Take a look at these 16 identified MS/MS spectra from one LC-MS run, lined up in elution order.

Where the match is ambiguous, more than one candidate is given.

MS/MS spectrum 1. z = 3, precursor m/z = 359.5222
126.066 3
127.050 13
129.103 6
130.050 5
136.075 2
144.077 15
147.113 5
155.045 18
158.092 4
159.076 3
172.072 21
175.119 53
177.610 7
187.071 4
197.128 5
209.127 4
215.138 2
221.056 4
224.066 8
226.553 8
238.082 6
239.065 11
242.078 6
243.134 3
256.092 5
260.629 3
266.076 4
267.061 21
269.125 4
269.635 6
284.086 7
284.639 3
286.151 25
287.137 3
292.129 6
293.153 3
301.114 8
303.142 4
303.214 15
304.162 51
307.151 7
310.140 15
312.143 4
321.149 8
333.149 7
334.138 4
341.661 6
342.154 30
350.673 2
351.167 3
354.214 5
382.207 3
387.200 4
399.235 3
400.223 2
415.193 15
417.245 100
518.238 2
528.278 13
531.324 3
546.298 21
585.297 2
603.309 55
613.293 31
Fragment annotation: 175.12 = y1, 303.21 = y2, 531.32 = y4, 286.15 = b2, 415.19 = b3, 158.09 = y1-NH3, 269.13 = b2-NH3, 387.20 = a3
ID: REEMLDKR
Assignment confidence: confident
Modified residues: none; Mass error: +0.3 ppm; Neutral mass: 1075.545 Da

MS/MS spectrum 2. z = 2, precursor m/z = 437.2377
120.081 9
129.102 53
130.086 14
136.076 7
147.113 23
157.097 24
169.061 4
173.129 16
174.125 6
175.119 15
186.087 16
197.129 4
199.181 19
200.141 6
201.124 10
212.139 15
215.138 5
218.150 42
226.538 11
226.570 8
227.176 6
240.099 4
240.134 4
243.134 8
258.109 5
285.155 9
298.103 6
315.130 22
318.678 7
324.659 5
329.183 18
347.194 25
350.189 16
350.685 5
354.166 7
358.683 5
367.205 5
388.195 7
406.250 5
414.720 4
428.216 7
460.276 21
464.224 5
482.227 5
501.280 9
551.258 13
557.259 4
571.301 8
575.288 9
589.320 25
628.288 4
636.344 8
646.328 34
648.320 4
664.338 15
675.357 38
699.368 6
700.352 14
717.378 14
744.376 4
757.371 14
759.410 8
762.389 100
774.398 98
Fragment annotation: 147.11 = y1, 218.15 = y2, 347.19 = y3, 460.28 = y4, 589.32 = y5, 717.38 = y6, 774.40 = y7, 157.10 = b2, 285.16 = b3, 130.09 = y1-NH3, 200.14 = y2-H2O, 201.12 = y2-NH3, 329.18 = y3-H2O, 571.30 = y5-H2O, 699.37 = y6-H2O, 700.35 = y6-NH3, 350.19 = y6-H2O++, 350.69 = y6-NH3++, 757.37 = y7-NH3, 129.10 = a2, 186.09 = int. GQ, 215.14 = int. EI-CO, 240.10 = int. QE-H2O, 243.13 = int. EI, 258.11 = int. QE, 315.13 = int. GQE, 428.22 = int. GQEI
ID: VGQEIEAK
Assignment confidence: confident
Modified residues: none; Mass error: +0.6 ppm; Neutral mass: 872.461 Da

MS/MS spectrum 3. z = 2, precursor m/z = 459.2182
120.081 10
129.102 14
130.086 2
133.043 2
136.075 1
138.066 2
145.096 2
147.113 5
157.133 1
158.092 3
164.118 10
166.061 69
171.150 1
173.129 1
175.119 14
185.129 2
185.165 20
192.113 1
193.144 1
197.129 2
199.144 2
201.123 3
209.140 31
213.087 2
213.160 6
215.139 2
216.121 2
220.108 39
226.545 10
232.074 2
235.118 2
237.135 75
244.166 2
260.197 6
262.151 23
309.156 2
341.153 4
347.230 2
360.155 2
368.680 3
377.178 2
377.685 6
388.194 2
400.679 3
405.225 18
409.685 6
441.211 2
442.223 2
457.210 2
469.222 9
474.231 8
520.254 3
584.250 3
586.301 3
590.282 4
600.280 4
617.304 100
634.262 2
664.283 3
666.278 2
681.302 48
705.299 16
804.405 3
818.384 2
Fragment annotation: 175.12 = y1, 469.22 = y3, 584.25 = y4, 681.30 = y5, 341.15 = y5++, 409.69 = y6++, 237.14 = b2, 158.09 = y1-NH3, 405.23 = y3-CH4SO, 520.25 = y4-CH4SO, 617.30 = y5-CH4SO, 309.16 = y5-CH4SO++, 377.69 = y6-CH4SO++, 400.68 = y6-H2O++, 209.14 = a2, 360.16 = int. PDF, 120.08 = immonium F
ID: VHPDFM(ox)R
Assignment confidence: confident
Modified residues: oxidation on M6; Mass error: -0.7 ppm; Neutral mass: 916.422 Da

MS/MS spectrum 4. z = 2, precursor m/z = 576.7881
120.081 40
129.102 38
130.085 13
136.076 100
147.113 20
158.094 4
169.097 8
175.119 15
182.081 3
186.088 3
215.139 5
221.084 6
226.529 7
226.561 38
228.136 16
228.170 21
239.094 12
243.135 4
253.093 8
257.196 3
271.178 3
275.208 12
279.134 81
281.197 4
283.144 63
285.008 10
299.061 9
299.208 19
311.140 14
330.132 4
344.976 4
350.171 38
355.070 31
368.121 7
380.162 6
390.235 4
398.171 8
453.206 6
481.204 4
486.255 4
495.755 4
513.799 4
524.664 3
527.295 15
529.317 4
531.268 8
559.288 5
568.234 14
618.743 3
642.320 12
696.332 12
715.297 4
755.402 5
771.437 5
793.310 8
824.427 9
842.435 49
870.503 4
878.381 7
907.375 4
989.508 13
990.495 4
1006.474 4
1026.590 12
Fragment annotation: 147.11 = y1, 275.21 = y2, 390.24 = y3, 527.30 = y4, 642.32 = y5, 755.40 = y6, 842.44 = y7, 989.51 = y8, 311.14 = b2, 398.17 = b3, 1006.47 = b8, 129.10 = y1-H2O, 130.09 = y1-NH3, 257.20 = y2-H2O, 824.43 = y7-H2O, 486.26 = y8-H2O++, 380.16 = b3-H2O, 283.14 = a2, 253.09 = int. DH, 368.12 = int. DHD, 453.21 = int. SIDH, 481.20 = int. IDHD, 120.08 = immonium F, 136.08 = immonium Y
ID: YFSIDHDKK
Assignment confidence: confident
Modified residues: none; Mass error: +0.5 ppm; Neutral mass: 1151.562 Da

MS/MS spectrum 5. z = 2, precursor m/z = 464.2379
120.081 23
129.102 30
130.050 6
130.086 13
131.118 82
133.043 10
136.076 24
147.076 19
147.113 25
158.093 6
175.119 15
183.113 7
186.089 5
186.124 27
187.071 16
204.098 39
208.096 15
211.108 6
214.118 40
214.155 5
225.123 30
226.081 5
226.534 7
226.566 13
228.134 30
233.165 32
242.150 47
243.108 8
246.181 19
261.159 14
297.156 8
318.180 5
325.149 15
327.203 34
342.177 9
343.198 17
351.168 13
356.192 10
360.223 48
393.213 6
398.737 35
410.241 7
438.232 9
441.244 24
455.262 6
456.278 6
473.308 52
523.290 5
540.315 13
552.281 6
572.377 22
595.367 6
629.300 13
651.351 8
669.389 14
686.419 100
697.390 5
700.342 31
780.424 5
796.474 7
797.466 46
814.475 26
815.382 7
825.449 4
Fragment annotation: 175.12 = y1, 629.30 = y5, 700.34 = y6, 228.13 = b2, 356.19 = b4, 158.09 = y1-NH3, 211.11 = b2-NH3, 120.08 = immonium F, 136.08 = immonium Y
ID: INAGSFYR
Assignment confidence: fairly confident
Modified residues: none; Mass error: +0.2 ppm; Neutral mass: 926.461 Da
Probable second peptide in the scan: IQNVLNVK [z=2] - 147.11 = y1, 242.15 = b2, 246.18 = y2, 360.22 = y3, 455.26 = b4, 473.31 = y4, 572.38 = y5, 686.42 = y6, 814.48 = y7

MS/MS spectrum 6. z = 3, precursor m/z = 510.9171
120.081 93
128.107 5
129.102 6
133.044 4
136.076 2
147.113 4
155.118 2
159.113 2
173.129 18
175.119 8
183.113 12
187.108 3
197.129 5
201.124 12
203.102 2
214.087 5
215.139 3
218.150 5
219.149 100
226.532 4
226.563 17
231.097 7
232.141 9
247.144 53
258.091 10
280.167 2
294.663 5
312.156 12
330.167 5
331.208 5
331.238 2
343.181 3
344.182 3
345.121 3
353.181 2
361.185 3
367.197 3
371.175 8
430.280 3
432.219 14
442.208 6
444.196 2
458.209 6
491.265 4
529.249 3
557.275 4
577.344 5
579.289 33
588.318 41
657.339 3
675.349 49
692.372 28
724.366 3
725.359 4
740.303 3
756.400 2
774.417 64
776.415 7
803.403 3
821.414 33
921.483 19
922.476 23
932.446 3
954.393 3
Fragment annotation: 175.12 = y1, 331.21 = y3, 430.28 = y4, 577.34 = y5, 692.37 = y6, 740.30 = b6, 954.39 = b8, 675.35 = y6-NH3, 774.42 = y7-NH3, 120.08 = immonium F, 133.04 = immonium C(cam)
ID: IAHEC(cam)EVDFVGVR
Assignment confidence: confident
Modified residues: carbamidomethylation on C5; Mass error: -0.1 ppm; Neutral mass: 1529.729 Da
Probable second peptide in the scan: VTELFAEGR [z=2] - 201.12 = b2, 232.14 = y2, 330.17 = b3, 361.19 = y3, 432.22 = y4, 579.29 = y5, 821.41 = y7

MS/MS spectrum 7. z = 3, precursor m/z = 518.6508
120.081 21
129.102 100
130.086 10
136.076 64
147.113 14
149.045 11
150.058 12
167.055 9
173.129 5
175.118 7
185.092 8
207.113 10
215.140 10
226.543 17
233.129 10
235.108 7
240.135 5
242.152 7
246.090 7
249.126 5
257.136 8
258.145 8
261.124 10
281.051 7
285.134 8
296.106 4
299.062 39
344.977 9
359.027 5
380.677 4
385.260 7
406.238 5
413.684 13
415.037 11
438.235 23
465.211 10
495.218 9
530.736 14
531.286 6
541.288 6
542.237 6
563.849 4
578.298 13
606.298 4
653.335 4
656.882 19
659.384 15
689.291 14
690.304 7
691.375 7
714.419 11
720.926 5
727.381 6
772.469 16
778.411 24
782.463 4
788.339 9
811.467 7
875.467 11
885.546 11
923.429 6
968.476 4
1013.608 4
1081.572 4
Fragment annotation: 175.12 = y1, 531.29 = y4, 659.38 = y5, 772.47 = y6, 885.55 = y7, 1013.61 = y8, 563.85 = y9++, 656.88 = y11++, 720.93 = y12++, 782.46 = b7
ID: LKGELQIIKENLR
Assignment confidence: fairly confident
Modified residues: none; Mass error: +0.3 ppm; Neutral mass: 1552.931 Da

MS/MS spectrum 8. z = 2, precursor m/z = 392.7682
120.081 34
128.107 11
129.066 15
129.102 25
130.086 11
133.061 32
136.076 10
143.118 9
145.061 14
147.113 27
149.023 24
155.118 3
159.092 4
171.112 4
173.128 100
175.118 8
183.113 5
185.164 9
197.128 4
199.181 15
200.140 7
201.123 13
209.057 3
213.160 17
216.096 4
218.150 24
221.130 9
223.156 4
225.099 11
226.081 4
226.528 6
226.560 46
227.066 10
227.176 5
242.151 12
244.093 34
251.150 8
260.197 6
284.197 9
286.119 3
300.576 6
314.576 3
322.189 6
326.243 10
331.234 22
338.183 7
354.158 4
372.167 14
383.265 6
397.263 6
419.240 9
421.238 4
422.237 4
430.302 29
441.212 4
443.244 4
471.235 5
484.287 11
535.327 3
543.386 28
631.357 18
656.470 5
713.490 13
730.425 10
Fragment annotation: 147.11 = y1, 260.20 = y2, 430.30 = y4, 543.39 = y5, 656.47 = y6, 242.15 = b2, 129.10 = y1-H2O, 130.09 = y1-NH3
ID: QLLGLIK
Assignment confidence: fairly confident
Modified residues: none; Mass error: +0.0 ppm; Neutral mass: 783.522 Da

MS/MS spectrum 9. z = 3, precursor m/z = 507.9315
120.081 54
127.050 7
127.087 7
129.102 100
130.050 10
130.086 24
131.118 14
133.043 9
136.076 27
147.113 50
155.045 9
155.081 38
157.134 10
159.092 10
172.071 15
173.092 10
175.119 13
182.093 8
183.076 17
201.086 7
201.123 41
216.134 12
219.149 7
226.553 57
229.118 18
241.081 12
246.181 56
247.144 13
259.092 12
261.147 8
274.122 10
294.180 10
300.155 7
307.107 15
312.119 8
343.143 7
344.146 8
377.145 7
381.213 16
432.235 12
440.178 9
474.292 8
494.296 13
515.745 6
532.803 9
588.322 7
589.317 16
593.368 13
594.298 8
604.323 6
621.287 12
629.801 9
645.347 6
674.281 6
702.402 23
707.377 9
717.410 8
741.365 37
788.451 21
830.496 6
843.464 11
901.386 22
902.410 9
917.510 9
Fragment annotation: 147.11 = y1, 246.18 = y2, 474.29 = y4, 589.32 = y5, 702.40 = y6, 830.50 = y7, 532.80 = y9++, 129.10 = y1-H2O, 130.09 = y1-NH3, 588.32 = y10-H2O++, 182.09 = b2-H2O, 183.08 = b2-NH3, 312.12 = b3-NH3, 440.18 = b4-H2O, 674.28 = b6-H2O, 515.75 = b9-H2O++, 629.80 = b11-H2O++, 344.15 = int. DLD, 120.08 = immonium F
ID: QAEEFSKLDLDVK
Assignment confidence: confident
Modified residues: none; Mass error: +0.3 ppm; Neutral mass: 1520.773 Da
Probable second peptide in the scan: GNSYVISFK [z=2] - 172.07 = b2, 294.18 = y2, 381.21 = y3, 494.30 = y4, 593.37 = y5, 843.46 = y7

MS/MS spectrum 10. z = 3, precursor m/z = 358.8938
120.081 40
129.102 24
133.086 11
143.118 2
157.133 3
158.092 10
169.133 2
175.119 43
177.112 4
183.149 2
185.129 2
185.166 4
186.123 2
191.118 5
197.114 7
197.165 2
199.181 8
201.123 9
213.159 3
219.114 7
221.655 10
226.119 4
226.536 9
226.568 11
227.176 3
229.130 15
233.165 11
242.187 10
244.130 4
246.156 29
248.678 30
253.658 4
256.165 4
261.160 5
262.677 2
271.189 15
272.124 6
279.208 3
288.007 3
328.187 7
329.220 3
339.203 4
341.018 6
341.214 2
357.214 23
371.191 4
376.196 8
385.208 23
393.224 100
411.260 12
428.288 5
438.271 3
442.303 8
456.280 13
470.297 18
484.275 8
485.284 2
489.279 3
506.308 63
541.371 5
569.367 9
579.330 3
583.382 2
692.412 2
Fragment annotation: 175.12 = y1, 246.16 = y2, 393.22 = y3, 197.11 = y3++, 506.31 = y4, 253.66 = y4++, 242.19 = b2, 357.21 = b3, 470.30 = b4, 569.37 = b5, 158.09 = y1-NH3, 229.13 = y2-NH3, 376.20 = y3-NH3, 489.28 = y4-NH3, 339.20 = b3-H2O, 329.22 = a3, 442.30 = a4, 541.37 = a5, 185.17 = int. IV-CO, 191.12 = int. FA-CO, 213.16 = int. IV, 219.11 = int. FA, 233.17 = int. LF-CO, 244.13 = int. KD, 261.16 = int. LF, 328.19 = int. DIV, 456.28 = int. KDIV, 120.08 = immonium F
ID: LKDIVLFAR
Assignment confidence: confident
Modified residues: none; Mass error: -0.1 ppm; Neutral mass: 1073.660 Da

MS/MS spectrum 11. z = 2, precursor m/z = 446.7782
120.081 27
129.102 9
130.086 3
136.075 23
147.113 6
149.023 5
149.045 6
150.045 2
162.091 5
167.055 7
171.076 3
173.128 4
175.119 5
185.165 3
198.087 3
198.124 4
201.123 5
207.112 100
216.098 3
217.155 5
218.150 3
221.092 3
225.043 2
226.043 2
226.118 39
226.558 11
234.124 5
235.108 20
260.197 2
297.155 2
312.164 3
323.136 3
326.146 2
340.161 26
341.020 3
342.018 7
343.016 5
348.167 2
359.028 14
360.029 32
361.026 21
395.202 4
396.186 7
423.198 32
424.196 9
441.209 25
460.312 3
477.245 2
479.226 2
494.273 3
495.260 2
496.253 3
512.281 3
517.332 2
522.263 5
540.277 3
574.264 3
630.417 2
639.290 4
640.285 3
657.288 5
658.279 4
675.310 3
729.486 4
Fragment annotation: 147.11 = y1, 260.20 = y2, 460.31 = y4, 729.49 = y7, 221.09 = b2, 129.10 = y1-H2O, 130.09 = y1-NH3, 136.08 = immonium Y
ID: YGVITVLK
Assignment confidence: fairly confident
Modified residues: none; Mass error: -1.2 ppm; Neutral mass: 891.542 Da

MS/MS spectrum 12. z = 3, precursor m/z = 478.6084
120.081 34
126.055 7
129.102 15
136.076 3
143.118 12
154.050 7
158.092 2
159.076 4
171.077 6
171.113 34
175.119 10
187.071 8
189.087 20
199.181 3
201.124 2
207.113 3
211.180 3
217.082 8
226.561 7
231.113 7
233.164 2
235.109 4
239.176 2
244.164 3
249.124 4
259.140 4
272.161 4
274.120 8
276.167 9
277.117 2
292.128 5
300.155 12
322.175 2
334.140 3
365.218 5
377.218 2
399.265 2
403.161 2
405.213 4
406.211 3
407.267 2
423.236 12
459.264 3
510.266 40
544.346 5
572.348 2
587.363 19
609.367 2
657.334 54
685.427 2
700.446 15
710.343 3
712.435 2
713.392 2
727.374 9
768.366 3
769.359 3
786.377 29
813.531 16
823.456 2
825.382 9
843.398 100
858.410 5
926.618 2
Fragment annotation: 587.36 = y5, 700.45 = y6, 813.53 = y7, 407.27 = y7++, 926.62 = y8, 609.37 = y11++, 217.08 = b2, 129.10 = y1-H2O, 572.35 = y10-NH3++, 189.09 = a2, 120.08 = immonium F
ID: SEGSFILLGQVRK
Assignment confidence: fairly confident
Modified residues: none; Mass error: -0.3 ppm; Neutral mass: 1432.803 Da

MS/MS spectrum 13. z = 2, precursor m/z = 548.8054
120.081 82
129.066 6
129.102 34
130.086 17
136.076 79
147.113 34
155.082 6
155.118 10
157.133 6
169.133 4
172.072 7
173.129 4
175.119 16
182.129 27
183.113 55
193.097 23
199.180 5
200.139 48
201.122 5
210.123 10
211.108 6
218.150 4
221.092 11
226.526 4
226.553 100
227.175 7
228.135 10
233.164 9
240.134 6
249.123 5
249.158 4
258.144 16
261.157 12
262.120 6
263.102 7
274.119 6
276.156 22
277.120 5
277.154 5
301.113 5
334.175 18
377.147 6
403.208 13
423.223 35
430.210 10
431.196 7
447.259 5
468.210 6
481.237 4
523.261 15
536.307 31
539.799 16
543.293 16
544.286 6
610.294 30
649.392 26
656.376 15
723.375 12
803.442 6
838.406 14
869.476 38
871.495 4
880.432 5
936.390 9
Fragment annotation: 147.11 = y1, 276.16 = y2, 423.22 = y3, 536.31 = y4, 649.39 = y5, 869.48 = y7, 228.14 = b2, 129.10 = y1-H2O, 130.09 = y1-NH3, 258.14 = y2-H2O, 210.12 = b2-H2O, 211.11 = b2-NH3, 430.21 = b4-H2O, 431.20 = b4-NH3, 543.29 = b5-H2O, 656.38 = b6-H2O, 803.44 = b7-H2O, 200.14 = a2, 539.80 = precursor-H2O++, 193.10 = int. GY-CO, 199.18 = int. IL-CO, 221.09 = int. GY, 227.18 = int. IL, 249.12 = int. FE-CO, 249.16 = int. YI-CO, 277.12 = int. FE, 277.15 = int. YI, 334.18 = int. GYI, 447.26 = int. GYIL, 120.08 = immonium F, 136.08 = immonium Y
ID: QVGYILFEK
Assignment confidence: confident
Modified residues: none; Mass error: -0.2 ppm; Neutral mass: 1095.596 Da

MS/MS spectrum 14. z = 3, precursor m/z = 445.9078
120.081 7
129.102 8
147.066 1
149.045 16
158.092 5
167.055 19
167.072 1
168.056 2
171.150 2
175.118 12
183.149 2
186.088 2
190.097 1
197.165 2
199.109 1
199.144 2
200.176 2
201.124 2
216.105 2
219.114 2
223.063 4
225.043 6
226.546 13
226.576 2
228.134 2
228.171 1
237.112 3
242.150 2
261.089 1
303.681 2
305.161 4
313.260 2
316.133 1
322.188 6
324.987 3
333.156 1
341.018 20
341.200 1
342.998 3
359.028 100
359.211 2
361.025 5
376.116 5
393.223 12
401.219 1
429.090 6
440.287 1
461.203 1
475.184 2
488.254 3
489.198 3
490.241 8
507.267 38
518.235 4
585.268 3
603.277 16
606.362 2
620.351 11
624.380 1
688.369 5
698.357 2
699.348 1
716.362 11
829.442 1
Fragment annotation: 175.12 = y1, 322.19 = y2, 393.22 = y3, 507.27 = y4, 620.35 = y5, 228.17 = b2, 359.21 = b3, 488.25 = b4, 603.28 = b5, 716.36 = b6, 829.44 = b7, 158.09 = y1-NH3, 305.16 = y2-NH3, 490.24 = y4-NH3, 341.20 = b3-H2O, 585.27 = b5-H2O, 698.36 = b6-H2O, 200.18 = a2, 688.37 = a6, 333.16 = int. NAF, 376.12 = int. MED, 475.18 = int. VMED, 489.20 = int. MEDI, 120.08 = immonium F
ID: KVMEDILNAFR
Assignment confidence: confident
Modified residues: none; Mass error: -0.1 ppm; Neutral mass: 1334.702 Da

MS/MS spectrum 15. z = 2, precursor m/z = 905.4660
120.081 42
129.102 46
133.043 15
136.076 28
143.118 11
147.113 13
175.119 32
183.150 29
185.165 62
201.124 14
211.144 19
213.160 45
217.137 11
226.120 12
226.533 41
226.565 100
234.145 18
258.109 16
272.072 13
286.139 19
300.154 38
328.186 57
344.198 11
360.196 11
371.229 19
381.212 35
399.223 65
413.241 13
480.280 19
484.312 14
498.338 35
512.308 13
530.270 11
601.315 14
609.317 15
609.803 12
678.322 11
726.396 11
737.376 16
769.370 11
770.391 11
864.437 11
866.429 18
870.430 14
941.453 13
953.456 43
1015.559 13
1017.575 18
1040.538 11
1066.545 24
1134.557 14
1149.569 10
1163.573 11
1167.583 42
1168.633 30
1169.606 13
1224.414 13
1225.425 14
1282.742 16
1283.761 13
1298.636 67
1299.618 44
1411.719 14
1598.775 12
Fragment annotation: 147.11 = y1, 234.15 = y2, 381.21 = y3, 480.28 = y4, 609.32 = y5, 737.38 = y6, 866.43 = y7, 953.46 = y8, 1066.55 = y9, 1167.58 = y10, 1298.64 = y11, 1411.72 = y12, 213.16 = b2, 328.19 = b3, 399.22 = b4, 512.31 = b5, 129.10 = y1-H2O, 1149.57 = y10-H2O, 726.40 = b7-H2O, 185.17 = a2, 371.23 = a4, 484.31 = a5, 201.12 = int. LS, 258.11 = int. EQ, 286.14 = int. VDA, 300.15 = int. DAI, 120.08 = immonium F
ID: LVDAIMTLSEQEVFSK
Assignment confidence: confident
Modified residues: none; Mass error: -3.1 ppm; Neutral mass: 1808.917 Da

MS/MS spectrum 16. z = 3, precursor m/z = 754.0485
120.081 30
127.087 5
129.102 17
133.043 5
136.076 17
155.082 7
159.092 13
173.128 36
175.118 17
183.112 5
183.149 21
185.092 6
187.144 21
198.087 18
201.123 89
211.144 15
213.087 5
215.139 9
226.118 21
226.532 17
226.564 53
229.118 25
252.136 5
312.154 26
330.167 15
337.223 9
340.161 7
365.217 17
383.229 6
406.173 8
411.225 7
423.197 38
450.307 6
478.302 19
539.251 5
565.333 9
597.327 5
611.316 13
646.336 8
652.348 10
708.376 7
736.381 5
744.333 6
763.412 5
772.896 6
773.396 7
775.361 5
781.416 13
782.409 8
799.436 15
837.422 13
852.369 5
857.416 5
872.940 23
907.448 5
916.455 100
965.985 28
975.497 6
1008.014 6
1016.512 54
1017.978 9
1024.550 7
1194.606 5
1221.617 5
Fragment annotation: 175.12 = y1, 708.38 = y11++, 772.90 = y12++, 837.42 = y13++, 872.94 = y14++, 916.46 = y15++, 965.99 = y16++, 1016.51 = y17++, 229.12 = b2, 330.17 = b3, 907.45 = y15-H2O++, 312.15 = b3-H2O, 411.23 = b4-H2O, 201.12 = a2, 187.14 = int. IT-CO, 215.14 = int. IT, 773.40 = y12++ 13C
ID: DITVSAEELQTIEEELRER
Assignment confidence: fairly confident
Modified residues: none; Mass error: +0.3 ppm; Neutral mass: 2259.124 Da

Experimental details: Organism(s): Fervidobacterium pennivorans DSM 9078. The sample: strain: DSM 9078; genome: CP003260. Protein digestion was performed with trypsin. The peptides were measured on Orbitrap Exploris 480.